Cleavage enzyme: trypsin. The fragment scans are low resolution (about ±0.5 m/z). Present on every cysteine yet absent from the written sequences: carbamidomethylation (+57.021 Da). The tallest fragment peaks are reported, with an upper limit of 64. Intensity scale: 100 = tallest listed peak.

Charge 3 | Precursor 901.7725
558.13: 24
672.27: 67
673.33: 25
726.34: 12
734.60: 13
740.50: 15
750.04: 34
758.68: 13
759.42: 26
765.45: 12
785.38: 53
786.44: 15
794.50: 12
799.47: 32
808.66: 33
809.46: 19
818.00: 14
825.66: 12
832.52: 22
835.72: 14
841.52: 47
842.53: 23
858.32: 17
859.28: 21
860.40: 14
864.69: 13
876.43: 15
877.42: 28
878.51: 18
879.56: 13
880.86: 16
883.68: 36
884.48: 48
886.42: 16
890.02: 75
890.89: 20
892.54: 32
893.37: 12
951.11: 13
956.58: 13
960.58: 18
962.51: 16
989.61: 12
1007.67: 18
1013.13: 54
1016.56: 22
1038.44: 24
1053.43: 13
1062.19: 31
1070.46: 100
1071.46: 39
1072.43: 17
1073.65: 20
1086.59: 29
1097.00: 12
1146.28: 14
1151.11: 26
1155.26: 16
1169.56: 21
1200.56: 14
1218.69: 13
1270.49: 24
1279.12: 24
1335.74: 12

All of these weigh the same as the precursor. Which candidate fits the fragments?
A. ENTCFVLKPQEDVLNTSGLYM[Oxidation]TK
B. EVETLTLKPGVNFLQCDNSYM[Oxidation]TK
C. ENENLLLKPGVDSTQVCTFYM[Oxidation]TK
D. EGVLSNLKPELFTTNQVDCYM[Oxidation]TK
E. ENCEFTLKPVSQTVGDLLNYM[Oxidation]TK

ENCEFTLKPVSQTVGDLLNYM[Oxidation]TK, listed as E. b and y ion matches: 7 for A, 9 for B, 4 for C, 8 for D and 14 for E.

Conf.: 99%
Peak identities:
m/z 558.13: y4
m/z 672.27: y5
m/z 673.33: y5 M+1
m/z 785.38: y6
m/z 786.44: y6 M+1
m/z 841.52: y15 2+
m/z 1016.56: b18 2+
m/z 1053.43: y9-NH3
m/z 1070.46: y9
m/z 1071.46: y9 M+1
m/z 1073.65: b19 2+
m/z 1155.26: b20 2+
m/z 1169.56: y10
m/z 1200.56: b10-H2O
m/z 1218.69: b10
m/z 1270.49: y11